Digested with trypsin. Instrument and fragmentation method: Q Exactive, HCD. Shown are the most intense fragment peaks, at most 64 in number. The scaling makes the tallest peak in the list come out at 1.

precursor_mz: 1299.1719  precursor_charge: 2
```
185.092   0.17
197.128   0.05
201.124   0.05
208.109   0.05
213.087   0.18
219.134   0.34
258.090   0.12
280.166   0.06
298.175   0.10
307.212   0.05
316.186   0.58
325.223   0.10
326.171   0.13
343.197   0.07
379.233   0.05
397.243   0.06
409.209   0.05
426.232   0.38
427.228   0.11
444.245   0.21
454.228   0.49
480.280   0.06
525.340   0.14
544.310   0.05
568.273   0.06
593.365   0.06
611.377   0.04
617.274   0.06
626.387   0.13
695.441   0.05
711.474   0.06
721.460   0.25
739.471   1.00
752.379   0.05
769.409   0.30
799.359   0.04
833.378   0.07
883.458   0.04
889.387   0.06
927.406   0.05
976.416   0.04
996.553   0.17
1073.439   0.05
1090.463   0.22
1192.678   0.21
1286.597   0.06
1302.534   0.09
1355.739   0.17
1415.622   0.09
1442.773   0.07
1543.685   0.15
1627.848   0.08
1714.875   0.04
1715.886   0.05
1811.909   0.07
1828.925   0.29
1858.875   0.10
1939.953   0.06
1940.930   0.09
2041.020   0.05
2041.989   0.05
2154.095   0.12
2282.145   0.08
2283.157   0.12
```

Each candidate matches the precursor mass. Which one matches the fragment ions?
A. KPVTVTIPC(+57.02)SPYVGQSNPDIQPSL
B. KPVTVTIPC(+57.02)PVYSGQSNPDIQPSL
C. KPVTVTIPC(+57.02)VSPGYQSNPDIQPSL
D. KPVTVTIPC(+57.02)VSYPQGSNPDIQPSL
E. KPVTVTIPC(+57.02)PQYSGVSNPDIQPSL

Chosen: B (KPVTVTIPC(+57.02)PVYSGQSNPDIQPSL). b and y ions with a match: 18 for A, 20 for B, 17 for C, 18 for D and 17 for E.

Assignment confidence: 0.99
Identified fragments:
- y2, 219.134
- y3, 316.186
- y4, 444.245
- y7, 769.409
- y8, 883.458
- y17, 1858.875
- b3, 325.223
- b5, 525.340
- b6, 626.387
- b7, 739.471
- b9, 996.553
- b11, 1192.678
- b12, 1355.739
- b13, 1442.773
- b15, 1627.848
- b16, 1714.875
- b17, 1828.925
- b19, 2041.020
- b20, 2154.095
- b21, 2282.145
- y2-H2O, 201.124
- y3-H2O, 298.175
- y4-H2O, 426.232
- y7-NH3, 752.379
- b3-H2O, 307.212
- b7-H2O, 721.460
- b17-NH3, 1811.909
- a7, 711.474
- internal PS, 185.092
- internal PV, 197.128
- internal PD, 213.087
- internal PC(+57.02), 258.090
- internal PDI, 326.171
- internal PVTV, 397.243
- internal PDIQ, 454.228
- internal PVTVTI, 611.377
- internal PC(+57.02)PVY, 617.274
- b16 M+1, 1715.886
- b21 M+1, 2283.157